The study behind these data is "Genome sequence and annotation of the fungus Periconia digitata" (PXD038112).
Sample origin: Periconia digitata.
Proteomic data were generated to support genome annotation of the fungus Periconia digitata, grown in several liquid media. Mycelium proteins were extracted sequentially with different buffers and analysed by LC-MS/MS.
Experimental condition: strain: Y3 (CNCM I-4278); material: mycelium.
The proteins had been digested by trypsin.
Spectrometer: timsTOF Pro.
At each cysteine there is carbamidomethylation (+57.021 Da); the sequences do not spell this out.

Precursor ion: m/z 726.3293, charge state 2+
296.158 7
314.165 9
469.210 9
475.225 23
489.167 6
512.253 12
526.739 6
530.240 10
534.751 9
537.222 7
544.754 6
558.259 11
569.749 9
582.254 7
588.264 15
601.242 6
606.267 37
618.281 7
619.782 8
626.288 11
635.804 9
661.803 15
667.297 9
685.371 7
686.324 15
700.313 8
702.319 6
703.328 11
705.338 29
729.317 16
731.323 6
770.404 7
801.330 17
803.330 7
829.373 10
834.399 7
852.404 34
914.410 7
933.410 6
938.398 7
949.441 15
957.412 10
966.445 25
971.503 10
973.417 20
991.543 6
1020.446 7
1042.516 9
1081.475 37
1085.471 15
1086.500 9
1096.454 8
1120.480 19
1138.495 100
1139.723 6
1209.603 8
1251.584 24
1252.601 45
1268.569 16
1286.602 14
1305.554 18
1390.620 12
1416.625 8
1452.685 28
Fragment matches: 475.225 y4; 606.267 y5; 705.338 y6; 852.404 y7; 966.445 y8; 1081.475 y9; 1138.495 y10; 569.749 y10(2+); 1251.584 y11; 626.288 y11(2+); 661.803 y12(2+); 314.165 b3; 1286.602 b12; 588.264 y5-H2O; 834.399 y7-H2O; 949.441 y8-NH3; 1120.480 y10-H2O; 296.158 b3-H2O; 582.254 b6-H2O; 729.317 b7-H2O; 829.373 b8-NH3; 1268.569 b12-H2O
Proposed sequence: EALGDNFVMHTAF - very strong
Modifications: none
Theoretical neutral mass: 1450.6551 Da
Share of listed intensity explained: 53%
Bonds covered: 10 of 12
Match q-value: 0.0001
Taxon: Periconia digitata
Measured neutral mass: 1450.644 Da
Peptide ends: one end was not made by the enzyme